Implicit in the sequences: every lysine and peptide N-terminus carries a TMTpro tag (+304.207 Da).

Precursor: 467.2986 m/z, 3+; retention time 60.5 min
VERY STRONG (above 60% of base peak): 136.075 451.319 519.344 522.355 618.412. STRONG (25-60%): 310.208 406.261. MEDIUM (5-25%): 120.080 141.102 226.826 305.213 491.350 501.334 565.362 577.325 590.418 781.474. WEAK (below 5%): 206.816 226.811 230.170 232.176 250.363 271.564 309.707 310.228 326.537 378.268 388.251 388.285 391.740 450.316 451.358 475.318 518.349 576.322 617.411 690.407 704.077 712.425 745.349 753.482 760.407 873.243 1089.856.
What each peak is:
mz,ion
451.319,y1 +K
522.355,y2 +A
310.208,y3^2+ +P
391.740,y4^2+ +Y
406.261,b1 +T
519.344,b2 +L
618.412,b3 +V
781.474,b4 +Y
501.334,b2-18
378.268,a1
491.350,a2
590.418,a3
753.482,a4
136.075,imm(Y)
305.213,cleaved tag
Putative peptide: TLVYPAK
Certainty: confident
Precursor mass error: +0.6 ppm
Explained intensity: 82%
Bond coverage: 6 of 6
Neutral mass: 1398.874 Da

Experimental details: Cleaved with trypsin. Instrument of acquisition: Orbitrap Fusion Lumos.